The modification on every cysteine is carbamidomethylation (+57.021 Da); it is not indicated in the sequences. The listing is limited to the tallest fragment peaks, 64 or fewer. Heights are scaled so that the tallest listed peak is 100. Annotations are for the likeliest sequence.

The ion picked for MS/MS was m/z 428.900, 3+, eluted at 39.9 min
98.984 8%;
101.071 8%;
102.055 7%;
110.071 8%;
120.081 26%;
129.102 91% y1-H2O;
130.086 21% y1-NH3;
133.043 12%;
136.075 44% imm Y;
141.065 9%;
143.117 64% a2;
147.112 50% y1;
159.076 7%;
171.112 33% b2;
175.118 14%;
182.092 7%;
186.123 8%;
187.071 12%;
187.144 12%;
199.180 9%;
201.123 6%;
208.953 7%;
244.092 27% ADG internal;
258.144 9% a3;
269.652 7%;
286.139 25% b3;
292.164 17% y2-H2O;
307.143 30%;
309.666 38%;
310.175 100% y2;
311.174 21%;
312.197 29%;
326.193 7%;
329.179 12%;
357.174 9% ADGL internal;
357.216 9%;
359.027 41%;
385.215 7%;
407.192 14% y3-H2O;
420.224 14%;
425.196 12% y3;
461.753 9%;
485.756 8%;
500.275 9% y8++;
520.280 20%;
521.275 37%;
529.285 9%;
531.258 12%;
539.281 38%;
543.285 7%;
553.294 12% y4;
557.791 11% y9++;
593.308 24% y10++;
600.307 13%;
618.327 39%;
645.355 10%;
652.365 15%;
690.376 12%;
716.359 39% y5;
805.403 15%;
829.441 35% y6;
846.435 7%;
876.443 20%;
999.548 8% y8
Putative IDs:
#1 VADGLLYKDYK | 99%
PTMs: none
Calculated mass: 1283.6762 Da
Matched intensity: 50%
Protein: DJ-1/PfpI domain-containing protein (A0A7M7QSU8)
Residues: 211-221
Organism: Nasonia vitripennis
Residues whose order the peaks leave open: G4-L5
Probably mixed in: QAIKDLPTLCK, 3+, precursor 429.58. Ions: y2 307.143, y3 420.224, y4 521.275, y5 618.327, y7 846.435

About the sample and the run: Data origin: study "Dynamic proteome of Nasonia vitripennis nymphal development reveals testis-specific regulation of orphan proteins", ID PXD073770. Organism of origin: Nasonia vitripennis. Proteins were digested with trypsin. Acquired on Q Exactive HF.